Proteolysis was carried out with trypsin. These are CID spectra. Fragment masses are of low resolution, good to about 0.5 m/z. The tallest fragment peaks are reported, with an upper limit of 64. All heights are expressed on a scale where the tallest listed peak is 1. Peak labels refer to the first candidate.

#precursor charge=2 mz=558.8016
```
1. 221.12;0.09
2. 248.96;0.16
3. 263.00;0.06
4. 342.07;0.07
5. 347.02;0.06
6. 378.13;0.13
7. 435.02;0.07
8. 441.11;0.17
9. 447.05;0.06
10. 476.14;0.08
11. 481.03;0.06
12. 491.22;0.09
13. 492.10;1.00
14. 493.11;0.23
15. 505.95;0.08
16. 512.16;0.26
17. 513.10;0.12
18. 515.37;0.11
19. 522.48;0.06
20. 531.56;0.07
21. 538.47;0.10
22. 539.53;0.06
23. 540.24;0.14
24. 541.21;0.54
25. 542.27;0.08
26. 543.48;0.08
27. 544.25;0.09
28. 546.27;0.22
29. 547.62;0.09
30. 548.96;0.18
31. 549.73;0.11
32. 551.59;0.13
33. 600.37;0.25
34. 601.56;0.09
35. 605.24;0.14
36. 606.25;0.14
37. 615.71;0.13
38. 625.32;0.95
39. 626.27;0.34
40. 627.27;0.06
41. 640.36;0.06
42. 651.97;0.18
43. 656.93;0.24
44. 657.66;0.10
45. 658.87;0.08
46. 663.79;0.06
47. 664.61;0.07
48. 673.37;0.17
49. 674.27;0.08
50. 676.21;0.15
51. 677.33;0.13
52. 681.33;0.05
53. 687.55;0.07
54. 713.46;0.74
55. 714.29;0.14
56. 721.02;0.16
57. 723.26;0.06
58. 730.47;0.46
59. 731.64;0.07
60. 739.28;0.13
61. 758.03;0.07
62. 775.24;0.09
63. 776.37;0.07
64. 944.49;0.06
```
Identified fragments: 263.00 -> y2; 378.13 -> y3; 492.10 -> y4; 605.24 -> y5; 676.21 -> y6; 775.24 -> y7; 342.07 -> b3; 441.11 -> b4; 512.16 -> b5; 625.32 -> b6; 739.28 -> b7; 493.11 -> y4 isotope; 513.10 -> b5 isotope; 626.27 -> b6 isotope
Rank 1: VEIVAINDPF [confident, 99%]
Elemental formula: C52H81N11O16
Calculated monoisotopic mass: 1115.5863 Da
Error: +2.1 ppm
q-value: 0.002
Observed mass: 1115.589 Da
Stretches of unproven order: V1-I3, P9-F10